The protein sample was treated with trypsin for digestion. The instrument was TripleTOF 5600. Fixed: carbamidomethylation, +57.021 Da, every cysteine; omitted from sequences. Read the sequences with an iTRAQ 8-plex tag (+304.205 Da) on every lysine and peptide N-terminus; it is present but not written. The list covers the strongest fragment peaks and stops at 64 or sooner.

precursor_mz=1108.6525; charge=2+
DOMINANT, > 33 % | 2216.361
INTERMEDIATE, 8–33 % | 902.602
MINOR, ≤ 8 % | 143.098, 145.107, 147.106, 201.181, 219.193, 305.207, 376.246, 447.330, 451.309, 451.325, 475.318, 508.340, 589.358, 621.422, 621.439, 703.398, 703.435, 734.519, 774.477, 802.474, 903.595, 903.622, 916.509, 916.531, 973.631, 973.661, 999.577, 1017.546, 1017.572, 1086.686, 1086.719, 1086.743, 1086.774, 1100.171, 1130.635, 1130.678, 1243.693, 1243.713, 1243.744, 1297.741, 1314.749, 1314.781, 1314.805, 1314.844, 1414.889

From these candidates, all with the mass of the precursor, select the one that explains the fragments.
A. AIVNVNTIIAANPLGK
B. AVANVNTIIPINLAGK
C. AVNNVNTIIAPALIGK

Which one? C, AVNNVNTIIAPALIGK.

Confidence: 99%
Explained peaks:
376.246 → b1
447.330 → a2
451.325 → y1
475.318 → b2
508.340 → y2
589.358 → b3
621.422 → y3
703.398 → b4
734.519 → y4
774.477 → a5
802.474 → b5
902.602 → y6
916.509 → b6
973.631 → y7
1017.572 → b7
1086.719 → y8
1100.171 → p-NH3++
1130.635 → b8
1243.744 → b9
1297.741 → b10-NH3
1314.781 → b10
1414.889 → y11
2216.361 → p